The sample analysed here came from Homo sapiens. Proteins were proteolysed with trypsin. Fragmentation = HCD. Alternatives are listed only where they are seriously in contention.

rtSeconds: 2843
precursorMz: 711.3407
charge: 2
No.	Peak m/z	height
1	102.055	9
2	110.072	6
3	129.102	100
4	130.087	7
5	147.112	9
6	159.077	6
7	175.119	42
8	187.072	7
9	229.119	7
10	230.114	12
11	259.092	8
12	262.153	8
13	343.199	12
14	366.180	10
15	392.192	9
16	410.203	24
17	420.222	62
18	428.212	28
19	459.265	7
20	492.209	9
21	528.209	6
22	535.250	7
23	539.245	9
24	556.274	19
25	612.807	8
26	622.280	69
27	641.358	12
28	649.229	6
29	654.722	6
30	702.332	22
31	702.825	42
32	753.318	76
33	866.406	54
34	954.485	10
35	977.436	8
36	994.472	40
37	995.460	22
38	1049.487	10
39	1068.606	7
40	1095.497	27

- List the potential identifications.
  [Gln->pyro-Glu]-QSKTQLMSDGTSR
Match probability: 0.99

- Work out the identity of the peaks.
  753.318 -> y7 | 622.280 -> y6 | 420.222 -> y4 | 866.406 -> y8 | 702.825 -> precursor-NH3++ | 175.119 -> y1 | 994.472 -> y9 | 428.212 -> b4 | 1095.497 -> y10 | 410.203 -> b4-H2O | 702.332 -> precursor-H2O++ | 556.274 -> b5 | 343.199 -> int TQL | 230.114 -> int TQ | 539.245 -> b5-NH3 | 392.192 -> b7-NH3++ | 977.436 -> y9-NH3 | 262.153 -> y2 | 535.250 -> y5 | 159.077 -> int GT

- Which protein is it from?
  Alcohol dehydrogenase 6 (ADH6, P28332), residues 118 to 130.

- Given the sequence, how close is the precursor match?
  The error is +3.7 ppm, given a calculated m/z of 711.3381.

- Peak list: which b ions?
  b4 and b5.

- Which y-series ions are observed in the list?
  y1, y2, y4, y5, y6, y7, y8, y9 and y10.